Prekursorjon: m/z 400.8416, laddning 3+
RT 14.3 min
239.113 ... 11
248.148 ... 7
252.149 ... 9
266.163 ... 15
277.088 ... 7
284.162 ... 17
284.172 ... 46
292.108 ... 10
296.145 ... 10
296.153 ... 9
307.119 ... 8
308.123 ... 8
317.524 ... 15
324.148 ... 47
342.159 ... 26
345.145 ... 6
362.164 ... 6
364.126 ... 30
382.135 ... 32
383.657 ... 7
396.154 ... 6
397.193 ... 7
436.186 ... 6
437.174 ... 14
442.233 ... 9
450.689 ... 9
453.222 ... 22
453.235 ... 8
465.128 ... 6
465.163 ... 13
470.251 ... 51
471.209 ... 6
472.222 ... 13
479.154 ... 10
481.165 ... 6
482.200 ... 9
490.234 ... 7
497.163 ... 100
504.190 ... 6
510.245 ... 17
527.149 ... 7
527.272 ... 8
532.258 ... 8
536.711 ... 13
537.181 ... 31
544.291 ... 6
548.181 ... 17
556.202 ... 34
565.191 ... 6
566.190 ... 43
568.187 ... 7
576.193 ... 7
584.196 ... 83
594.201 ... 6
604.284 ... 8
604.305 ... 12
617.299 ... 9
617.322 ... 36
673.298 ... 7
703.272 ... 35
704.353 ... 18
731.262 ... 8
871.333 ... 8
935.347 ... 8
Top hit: HEDDSFWHK (prob. 99%)
Calculated monoisotopic mass: 1199.4996 Da
Explained intensity: 60%
Observed mass: 1199.503 Da
Fragment assignments:
y2	284.172
y3	470.251
y4	617.322
y5	704.353
b3	382.135
b4	497.163
b5	584.196
b6	731.262
y2-H2O	266.163
y3-NH3	453.222
b3-H2O	364.126
b4-H2O	479.154
b5-H2O	566.190
a2	239.113
a5	556.202
a6	703.272
WH-CO internal	296.153
WH internal	324.148
DDSF internal	465.163

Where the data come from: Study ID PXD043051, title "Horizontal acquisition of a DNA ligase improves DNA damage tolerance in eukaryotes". The specimen is from Adineta vaga. Digestion protease: trypsin. Spectrometer: timsTOF Pro.